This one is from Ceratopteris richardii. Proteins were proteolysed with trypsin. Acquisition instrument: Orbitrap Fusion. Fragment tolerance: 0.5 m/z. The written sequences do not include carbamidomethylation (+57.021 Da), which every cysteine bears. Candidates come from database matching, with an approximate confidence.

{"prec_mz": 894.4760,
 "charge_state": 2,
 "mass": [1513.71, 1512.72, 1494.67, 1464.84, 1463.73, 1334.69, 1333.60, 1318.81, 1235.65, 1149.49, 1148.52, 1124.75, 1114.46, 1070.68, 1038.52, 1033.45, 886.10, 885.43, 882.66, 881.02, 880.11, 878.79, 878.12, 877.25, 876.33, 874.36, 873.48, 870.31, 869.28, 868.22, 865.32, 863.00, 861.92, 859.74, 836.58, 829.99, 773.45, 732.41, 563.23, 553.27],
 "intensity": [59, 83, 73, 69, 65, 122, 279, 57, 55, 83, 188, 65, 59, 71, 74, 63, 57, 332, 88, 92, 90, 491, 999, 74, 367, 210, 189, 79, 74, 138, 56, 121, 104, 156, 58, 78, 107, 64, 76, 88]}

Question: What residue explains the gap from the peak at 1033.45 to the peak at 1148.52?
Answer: Spacing 115.07 -> aspartate (D), residue mass 115.03.

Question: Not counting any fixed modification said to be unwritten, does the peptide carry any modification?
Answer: The answer is no.

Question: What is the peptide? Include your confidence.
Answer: {"ELLVGKDDELLATDTR": "very strong"}

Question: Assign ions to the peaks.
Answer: 563.23 y(5), 1033.45 y(9), 1148.52 y(10) +D, 1333.60 y(12) +GK, 773.45 y(14) 2+ +LV, 829.99 y(15) 2+ +L, 870.31 b(8), 1512.72 b(14), 1494.67 b(14)-H2O, 885.43 prec-H2O 2+, 1149.49 y(10) iso1, 1334.69 y(12) iso1, 1513.71 b(14) iso1

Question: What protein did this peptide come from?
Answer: NAD(P)-binding domain-containing protein (KP509_28G042600, A0A8T2RDC5), residues 231 to 246.

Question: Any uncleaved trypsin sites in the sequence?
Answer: 1, located after K6.

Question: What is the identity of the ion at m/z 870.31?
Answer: The peak at m/z 870.31 is b(8): the first 8 residues (ELLVGKDD), charge 1+.